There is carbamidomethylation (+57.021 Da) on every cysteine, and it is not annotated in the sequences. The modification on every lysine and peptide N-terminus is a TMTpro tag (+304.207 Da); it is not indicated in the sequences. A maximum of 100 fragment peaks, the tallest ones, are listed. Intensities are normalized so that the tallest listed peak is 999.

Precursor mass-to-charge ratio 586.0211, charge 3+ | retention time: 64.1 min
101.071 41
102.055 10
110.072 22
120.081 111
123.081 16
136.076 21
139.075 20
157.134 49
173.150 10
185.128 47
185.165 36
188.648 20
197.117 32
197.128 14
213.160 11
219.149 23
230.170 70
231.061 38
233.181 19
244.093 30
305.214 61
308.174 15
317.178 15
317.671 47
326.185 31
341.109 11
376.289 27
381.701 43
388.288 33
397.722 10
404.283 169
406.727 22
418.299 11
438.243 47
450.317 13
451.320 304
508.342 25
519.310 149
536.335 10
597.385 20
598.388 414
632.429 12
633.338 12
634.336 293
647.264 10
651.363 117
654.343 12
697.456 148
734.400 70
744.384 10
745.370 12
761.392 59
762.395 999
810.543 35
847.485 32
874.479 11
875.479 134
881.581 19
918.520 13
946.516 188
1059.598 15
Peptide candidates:
  VDDQIAIVFK - 99%
Modified residues: only the fixed ones | Formula: C69[13C]14H136N14[15N]4O22 | Monoisotopic mass: 1755.0428 Da | Intensity explained: 80% | Cleavages seen: 9 of 9 | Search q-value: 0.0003 | Protein's organism: Homo sapiens | Residues whose order the peaks leave open: none
Fragment ions: y1 (451.32), y2 (598.39), y3 (697.46), y4 (810.54), y5 (881.58), b1 (404.28), b2 (519.31), b3 (634.34), b4 (762.40), b5 (875.48), b6 (946.52), b7 (1059.60), b4-18 (744.38), b4-17 (745.37), a1 (376.29), a4 (734.40), a5 (847.49), a6 (918.52), IA-28 internal (157.13), IA internal (185.13), IV-28 internal (185.17), IV internal (213.16), DD internal (231.06), DQ internal (244.09), immonium Q (101.07), immonium F (120.08), cleaved tag (305.21)

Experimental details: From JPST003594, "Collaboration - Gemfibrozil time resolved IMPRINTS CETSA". Sample: Homo sapiens. Experimental condition: strain: PC3; fraction: 12. The sample was digested using trypsin. Which instrument and fragmentation? Q Exactive and HCD.